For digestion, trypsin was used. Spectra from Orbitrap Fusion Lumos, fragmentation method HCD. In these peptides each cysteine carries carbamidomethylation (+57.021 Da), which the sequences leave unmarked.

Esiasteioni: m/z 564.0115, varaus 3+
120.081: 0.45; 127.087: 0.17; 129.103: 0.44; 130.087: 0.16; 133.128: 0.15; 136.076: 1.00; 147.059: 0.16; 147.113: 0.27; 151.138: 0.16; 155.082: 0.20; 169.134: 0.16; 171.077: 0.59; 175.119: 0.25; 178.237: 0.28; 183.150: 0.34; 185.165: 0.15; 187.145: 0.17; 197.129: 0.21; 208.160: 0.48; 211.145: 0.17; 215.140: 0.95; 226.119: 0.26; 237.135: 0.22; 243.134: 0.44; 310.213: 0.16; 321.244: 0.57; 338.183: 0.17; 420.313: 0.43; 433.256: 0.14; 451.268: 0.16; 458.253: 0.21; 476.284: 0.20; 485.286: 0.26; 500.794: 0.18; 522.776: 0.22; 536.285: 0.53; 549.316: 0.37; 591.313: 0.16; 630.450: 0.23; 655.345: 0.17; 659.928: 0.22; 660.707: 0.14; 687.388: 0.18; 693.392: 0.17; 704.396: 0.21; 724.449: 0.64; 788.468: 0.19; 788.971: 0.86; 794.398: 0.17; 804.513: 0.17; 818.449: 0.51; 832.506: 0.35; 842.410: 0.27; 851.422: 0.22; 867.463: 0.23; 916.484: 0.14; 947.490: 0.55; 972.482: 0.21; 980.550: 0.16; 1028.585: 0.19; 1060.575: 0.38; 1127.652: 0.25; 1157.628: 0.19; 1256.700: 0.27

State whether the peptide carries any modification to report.
Yep: a heavy SILAC label on R5 and a SILAC label on K15.

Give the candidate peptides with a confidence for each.
1. IEEIR[+6.0201]LEGNPIVLGK[+4.0251] [99%]

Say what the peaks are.
* 151.138 = y1
* 208.160 = y2
* 321.244 = y3
* 420.313 = y4
* 630.450 = y6
* 659.928 = y12^2
* 724.449 = y13^2
* 788.971 = y14^2
* 243.134 = b2
* 1060.575 = b9
* 1157.628 = b10
* 133.128 = y1-H2O
* 215.140 = a2
* 310.213 = int PIV